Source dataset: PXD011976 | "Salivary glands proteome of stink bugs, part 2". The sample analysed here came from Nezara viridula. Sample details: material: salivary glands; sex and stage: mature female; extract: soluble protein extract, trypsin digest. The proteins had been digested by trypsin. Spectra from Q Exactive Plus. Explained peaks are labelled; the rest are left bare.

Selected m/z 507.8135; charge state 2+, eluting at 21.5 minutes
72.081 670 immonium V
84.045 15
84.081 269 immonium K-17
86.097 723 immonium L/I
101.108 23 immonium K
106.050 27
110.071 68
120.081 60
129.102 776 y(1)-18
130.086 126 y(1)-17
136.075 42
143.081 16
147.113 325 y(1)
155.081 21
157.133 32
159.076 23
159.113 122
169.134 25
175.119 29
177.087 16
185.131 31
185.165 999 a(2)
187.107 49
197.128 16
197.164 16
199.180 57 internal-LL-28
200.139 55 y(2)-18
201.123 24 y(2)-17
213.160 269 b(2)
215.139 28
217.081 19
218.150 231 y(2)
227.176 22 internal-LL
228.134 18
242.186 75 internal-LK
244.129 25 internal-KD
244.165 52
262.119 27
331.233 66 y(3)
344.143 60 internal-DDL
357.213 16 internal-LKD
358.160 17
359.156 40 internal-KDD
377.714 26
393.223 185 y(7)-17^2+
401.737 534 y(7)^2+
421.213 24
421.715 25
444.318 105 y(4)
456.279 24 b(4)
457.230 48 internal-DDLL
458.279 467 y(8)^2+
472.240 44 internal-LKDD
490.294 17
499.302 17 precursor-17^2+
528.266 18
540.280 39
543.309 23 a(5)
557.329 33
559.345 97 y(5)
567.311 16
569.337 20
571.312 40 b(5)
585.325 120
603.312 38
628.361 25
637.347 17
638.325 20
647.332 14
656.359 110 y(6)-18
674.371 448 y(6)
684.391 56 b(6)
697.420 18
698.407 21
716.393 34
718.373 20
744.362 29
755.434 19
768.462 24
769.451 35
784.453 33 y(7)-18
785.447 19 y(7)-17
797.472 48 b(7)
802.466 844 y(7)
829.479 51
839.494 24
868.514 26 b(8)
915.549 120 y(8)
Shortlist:
1. VLKDDLLAK | high, 99%
Molecular formula: C46H83N11O14
Calculated mass: 1013.6121 Da
Precursor error: +0.3 ppm
Bond coverage: 8 of 8
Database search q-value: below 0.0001
Protein match: Neuropeptide (NEZAVI_LOCUS15864, A0A9P0HV58)
Residues: 132-140
Taxon: Nezara viridula
Neutral mass: 1013.612 Da
Order not fixed by the main ion series: none